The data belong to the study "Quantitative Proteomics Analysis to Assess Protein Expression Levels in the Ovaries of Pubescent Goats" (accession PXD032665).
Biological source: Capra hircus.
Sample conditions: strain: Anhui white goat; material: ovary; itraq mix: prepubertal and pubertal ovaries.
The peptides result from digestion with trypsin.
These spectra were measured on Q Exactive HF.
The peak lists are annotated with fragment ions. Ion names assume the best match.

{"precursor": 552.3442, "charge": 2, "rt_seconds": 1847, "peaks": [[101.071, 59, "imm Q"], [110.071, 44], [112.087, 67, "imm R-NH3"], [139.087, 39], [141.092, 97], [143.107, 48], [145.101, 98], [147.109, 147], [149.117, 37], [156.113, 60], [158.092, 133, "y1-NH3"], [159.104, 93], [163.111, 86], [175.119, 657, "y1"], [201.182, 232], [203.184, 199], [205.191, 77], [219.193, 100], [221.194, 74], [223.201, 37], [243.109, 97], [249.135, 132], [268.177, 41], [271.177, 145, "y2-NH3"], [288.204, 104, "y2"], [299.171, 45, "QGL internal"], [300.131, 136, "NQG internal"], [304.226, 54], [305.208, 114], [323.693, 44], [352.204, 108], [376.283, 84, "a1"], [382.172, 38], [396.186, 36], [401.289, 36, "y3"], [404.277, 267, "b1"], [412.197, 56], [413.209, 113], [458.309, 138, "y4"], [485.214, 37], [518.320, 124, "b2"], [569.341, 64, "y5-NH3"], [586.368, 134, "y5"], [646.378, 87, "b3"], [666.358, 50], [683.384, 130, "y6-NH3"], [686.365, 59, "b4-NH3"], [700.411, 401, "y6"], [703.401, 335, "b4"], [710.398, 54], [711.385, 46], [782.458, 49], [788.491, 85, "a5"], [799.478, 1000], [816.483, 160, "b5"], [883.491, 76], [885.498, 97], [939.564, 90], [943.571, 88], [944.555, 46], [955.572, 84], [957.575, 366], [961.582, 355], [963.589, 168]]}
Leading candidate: [iTRAQ8plex]-VNQGLIR
Posterior probability: 0.99
Competing matches: -
Precursor mass error: -2.4 ppm | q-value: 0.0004 | Observed mass: 1102.674 Da